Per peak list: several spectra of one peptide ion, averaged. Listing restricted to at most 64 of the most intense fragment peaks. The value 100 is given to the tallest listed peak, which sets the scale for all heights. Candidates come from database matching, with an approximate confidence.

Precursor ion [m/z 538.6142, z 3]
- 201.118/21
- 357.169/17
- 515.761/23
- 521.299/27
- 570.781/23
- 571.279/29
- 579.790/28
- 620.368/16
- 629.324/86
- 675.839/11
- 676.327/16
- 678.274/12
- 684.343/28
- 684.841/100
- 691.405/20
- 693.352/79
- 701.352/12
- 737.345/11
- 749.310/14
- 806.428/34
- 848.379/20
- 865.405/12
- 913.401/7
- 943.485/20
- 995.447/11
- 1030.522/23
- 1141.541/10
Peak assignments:
y4: 521.299
y5 +V: 620.368
y6 +A: 691.405
y7 +D: 806.428
y8 +H: 943.485
y9 +S: 1030.522
y9 2+: 515.761
y10 2+ +Q: 579.790
y11 2+ +V: 629.324
y12 2+ +Q: 693.352
b3 +DLQ: 357.169
y10-NH3: 1141.541
y10-H2O 2+: 570.781
y10-NH3 2+: 571.279
y12-H2O 2+: 684.343
a2: 201.118
Peptide call: DLQVQSHDAVFQVK (prob. 99%)
PTMs: none; Chemical formula: C71H112N20O23; Share of listed intensity explained: 68%

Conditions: Organism of origin: Zea mays. Fragment ions were generated by CID.